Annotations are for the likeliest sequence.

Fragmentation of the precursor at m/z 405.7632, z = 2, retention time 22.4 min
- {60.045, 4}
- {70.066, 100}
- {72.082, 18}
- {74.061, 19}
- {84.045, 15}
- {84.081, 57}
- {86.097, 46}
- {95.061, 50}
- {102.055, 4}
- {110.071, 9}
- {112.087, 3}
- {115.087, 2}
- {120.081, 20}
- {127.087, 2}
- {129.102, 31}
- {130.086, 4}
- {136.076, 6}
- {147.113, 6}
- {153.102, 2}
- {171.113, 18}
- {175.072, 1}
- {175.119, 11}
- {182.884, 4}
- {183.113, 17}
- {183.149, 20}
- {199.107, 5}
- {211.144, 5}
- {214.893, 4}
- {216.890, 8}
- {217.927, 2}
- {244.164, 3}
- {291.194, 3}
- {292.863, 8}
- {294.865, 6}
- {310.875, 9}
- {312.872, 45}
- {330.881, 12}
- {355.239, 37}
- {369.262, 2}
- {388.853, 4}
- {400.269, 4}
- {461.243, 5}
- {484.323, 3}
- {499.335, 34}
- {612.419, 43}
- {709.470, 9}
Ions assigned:
y1: 147.113
y2: 244.164
y3: 400.269
y4: 499.335
y5: 612.419
y6: 709.470
y6++: 355.239
b2: 199.107
y1-H2O: 129.102
y1-NH3: 130.086
a1: 74.061
a2: 171.113
int(PL-CO): 183.149
int(PL): 211.144
int(LVR): 369.262
imm(P): 70.066
imm(V): 72.082
imm(K-NH3): 84.081
imm(L/I): 86.097
imm(R-NH3): 112.087
Putative IDs:
- TPLVRPK	99%
Molecular formula: C37H67N11O9; Calculated mass: 809.5123 Da; Explained intensity: 64%; From protein: Delta(24)-sterol reductase (DIM, Q39085); Protein positions: 6-12; Organism: Arabidopsis thaliana; Neutral mass: 809.512 Da

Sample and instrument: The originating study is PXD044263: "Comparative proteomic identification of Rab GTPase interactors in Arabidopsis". Organism(s): Arabidopsis thaliana. Sample conditions: strain: Col-0; material: roots; treatment: naphthyl acetic acid; dose: 5 µM; time: 3 days after treatment (17 days growth); medium: 0.3x Murashige and Skoog, 1% sucrose, liquid; extract: anti-GFP co-immunoprecipitation of crosslinked microsomes. Cleaved with trypsin. The experiment used Q Exactive as its mass spectrometer.